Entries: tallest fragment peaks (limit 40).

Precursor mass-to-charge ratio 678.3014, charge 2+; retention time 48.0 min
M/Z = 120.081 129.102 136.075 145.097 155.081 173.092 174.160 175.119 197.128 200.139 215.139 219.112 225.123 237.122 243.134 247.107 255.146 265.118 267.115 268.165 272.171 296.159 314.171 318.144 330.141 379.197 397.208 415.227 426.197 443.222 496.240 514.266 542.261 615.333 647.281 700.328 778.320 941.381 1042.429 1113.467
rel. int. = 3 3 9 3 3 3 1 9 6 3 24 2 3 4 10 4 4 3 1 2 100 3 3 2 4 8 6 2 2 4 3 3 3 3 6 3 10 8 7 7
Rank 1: ELATYMMEDPR 99%
Modifications: none | Precursor mass error: -1.1 ppm | Bonds covered: 7 of 10 | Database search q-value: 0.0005 | Residues whose order the peaks leave open: E1-L2, M7-D9
Peak annotations: 175.119 = y1 | 272.171 = y2 | 647.281 = y5 | 778.320 = y6 | 941.381 = y7 | 1042.429 = y8 | 1113.467 = y9 | 243.134 = b2 | 314.171 = b3 | 255.146 = y2-17 | 225.123 = b2-18 | 296.159 = b3-18 | 397.208 = b4-18 | 215.139 = a2 | 145.097 = internal AT-28 | 155.081 = internal AT-18 | 173.092 = internal AT | 237.122 = internal TY-28 | 247.107 = internal TY-18 | 265.118 = internal TY | 136.075 = imm(Y)

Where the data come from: Proteolytic enzyme: trypsin. Run on Q Exactive.